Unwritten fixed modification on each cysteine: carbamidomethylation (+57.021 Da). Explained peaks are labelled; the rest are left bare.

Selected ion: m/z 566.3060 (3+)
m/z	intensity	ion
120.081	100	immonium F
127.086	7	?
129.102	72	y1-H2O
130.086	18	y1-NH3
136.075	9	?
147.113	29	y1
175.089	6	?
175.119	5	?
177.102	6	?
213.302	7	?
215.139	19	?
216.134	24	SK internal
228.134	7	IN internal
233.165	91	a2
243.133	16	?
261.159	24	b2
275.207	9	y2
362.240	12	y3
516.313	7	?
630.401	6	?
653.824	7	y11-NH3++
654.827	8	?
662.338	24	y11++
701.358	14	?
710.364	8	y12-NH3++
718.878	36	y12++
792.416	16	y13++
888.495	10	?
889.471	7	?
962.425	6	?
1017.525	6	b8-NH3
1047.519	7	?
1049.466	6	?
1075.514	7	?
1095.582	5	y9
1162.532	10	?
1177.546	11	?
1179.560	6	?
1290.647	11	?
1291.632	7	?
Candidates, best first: {"LFINNEFRDSVSKK": "99%"}
PTMs: none
Formula: C76H121N21O23
Precursor mass error: +1.0 ppm
Backbone bonds with an ion: 7 of 13
Protein match: aldehyde dehydrogenase (NAD(+)) (DPMN_103504, A0A9D4HA63)
Species: Dreissena polymorpha

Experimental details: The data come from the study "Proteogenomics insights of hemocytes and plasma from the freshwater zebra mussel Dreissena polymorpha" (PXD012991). Sample origin: Dreissena polymorpha. Protein digestion was performed with trypsin. The instrument used was Q Exactive.